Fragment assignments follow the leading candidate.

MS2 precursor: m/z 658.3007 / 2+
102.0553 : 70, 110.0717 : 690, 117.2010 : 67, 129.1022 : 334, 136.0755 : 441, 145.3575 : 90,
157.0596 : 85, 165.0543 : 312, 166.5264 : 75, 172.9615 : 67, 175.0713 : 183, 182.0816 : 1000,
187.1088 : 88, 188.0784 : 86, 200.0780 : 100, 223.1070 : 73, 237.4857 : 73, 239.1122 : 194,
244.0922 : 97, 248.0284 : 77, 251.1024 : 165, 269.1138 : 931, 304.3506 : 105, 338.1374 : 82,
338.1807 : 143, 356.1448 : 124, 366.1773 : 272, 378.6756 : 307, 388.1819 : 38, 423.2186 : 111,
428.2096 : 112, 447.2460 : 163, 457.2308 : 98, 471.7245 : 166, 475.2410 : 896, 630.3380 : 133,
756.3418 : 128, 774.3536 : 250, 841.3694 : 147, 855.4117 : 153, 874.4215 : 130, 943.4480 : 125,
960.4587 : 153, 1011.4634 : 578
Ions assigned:
182.08: y1
269.11: y2
356.14: y3
841.37: y8
239.11: b2
338.18: b3
475.24: b4
774.35: b7
960.46: b9
251.10: y2-H2O
338.14: y3-H2O
457.23: b4-H2O
756.34: b7-H2O
378.68: b7-H2O++
855.41: b8-H2O
428.21: b8-H2O++
471.72: b9-H2O++
447.25: a4
157.06: int. SS-H2O
175.07: int. SS
187.11: int. SV
110.07: immonium H
136.08: immonium Y
Peptide candidates:
- HTVHPDSVSSSY, 99%
Mods: none
Elemental formula: C56H82N16O21
Intensity explained: 69%
Cleavages seen: 7 of 11
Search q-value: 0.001
Protein: Protein transport protein Sec16A (SEC16A, O15027)
Protein positions: 514-525

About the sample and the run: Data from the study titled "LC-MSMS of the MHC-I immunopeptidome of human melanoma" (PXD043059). The sample was sourced from Homo sapiens. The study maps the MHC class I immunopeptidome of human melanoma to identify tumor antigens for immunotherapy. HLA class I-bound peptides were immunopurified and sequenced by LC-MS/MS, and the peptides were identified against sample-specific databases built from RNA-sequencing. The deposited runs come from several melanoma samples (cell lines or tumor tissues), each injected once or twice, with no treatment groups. Sample conditions: extract: MHC class I immunoprecipitated peptides. Digestion enzyme: none used. MS used: orbitrap.